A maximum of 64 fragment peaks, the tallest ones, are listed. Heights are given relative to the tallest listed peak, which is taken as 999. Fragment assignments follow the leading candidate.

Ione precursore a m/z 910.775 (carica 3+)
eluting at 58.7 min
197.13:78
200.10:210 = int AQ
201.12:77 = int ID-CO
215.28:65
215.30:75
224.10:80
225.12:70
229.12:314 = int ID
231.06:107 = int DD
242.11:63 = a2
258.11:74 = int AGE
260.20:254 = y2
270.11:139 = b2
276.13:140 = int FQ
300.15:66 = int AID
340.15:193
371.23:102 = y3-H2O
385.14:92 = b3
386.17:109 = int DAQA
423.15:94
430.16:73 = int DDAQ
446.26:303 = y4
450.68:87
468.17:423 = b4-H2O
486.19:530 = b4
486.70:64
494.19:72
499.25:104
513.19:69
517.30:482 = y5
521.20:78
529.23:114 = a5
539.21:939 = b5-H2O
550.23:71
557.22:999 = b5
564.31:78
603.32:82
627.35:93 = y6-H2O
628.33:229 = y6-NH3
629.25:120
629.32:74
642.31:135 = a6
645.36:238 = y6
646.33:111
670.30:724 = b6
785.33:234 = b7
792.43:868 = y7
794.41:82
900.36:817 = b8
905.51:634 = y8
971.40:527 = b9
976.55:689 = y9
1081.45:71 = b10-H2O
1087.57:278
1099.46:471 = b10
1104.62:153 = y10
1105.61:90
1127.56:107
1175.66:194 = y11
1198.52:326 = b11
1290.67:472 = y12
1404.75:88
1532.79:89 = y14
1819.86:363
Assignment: (cam)-DPDTAIDDAQVELDAQALFQAGELK
Estimated confidence: 0.70
Precursor neutral mass: 2729.303 Da

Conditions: This sample is of Mus musculus origin. Sample conditions: strain: C57BL/6; material: knee joint cartilage; health: osteoarthritis (anterior cruciate ligament transection). The peptides result from digestion with trypsin. Instrument: Q Exactive HF.